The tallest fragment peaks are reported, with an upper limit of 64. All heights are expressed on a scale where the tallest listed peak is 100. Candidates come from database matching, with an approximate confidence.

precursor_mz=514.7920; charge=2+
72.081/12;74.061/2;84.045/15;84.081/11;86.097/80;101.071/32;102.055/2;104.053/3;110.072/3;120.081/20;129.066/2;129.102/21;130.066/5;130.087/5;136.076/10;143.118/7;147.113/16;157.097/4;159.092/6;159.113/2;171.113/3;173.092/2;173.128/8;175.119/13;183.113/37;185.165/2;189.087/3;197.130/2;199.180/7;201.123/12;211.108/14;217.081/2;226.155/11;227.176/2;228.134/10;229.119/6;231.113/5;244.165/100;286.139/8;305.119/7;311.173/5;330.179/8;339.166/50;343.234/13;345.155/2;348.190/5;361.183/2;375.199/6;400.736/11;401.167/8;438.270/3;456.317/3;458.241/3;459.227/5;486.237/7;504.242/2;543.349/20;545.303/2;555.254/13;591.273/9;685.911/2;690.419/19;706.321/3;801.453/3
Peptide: [Gln->pyro-Glu]-QVQFSLVPK [very high]
Calculated monoisotopic mass: 1027.5702 Da; Bond coverage: 7 of 8; Taxon: Psylliodes chrysocephalus; Measured neutral mass: 1027.569 Da; Order not shown by the fragments: Q1-V2
What each peak is:
mz,ion
147.113,y1+
244.165,y2+
343.234,y3+
456.317,y4+
543.349,y5+
690.419,y6+
211.108,b2+
339.166,b3+
486.237,b4+
129.102,y1-H2O+
130.087,y1-NH3+
226.155,y2-H2O+
801.453,y7-NH3+
400.736,y7-H2O++
555.254,b5-H2O+
84.045,a1+
183.113,a2+
311.173,a3+
458.241,a4+
173.128,SL-CO internal
197.130,VP internal
201.123,SL internal
228.134,VQ internal
330.179,FSL-H2O internal
348.190,FSL internal
72.081,Imm-V
84.081,Imm-K-NH3
86.097,Imm-L/I
101.071,Imm-Q
120.081,Imm-F

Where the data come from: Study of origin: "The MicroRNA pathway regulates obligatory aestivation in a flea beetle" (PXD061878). The sample was sourced from Psylliodes chrysocephalus. Recorded for this sample: material: whole body, adult females (pool of 4). The peptides result from digestion with trypsin. For these measurements the instrument was Q Exactive and fragmentation was done by HCD.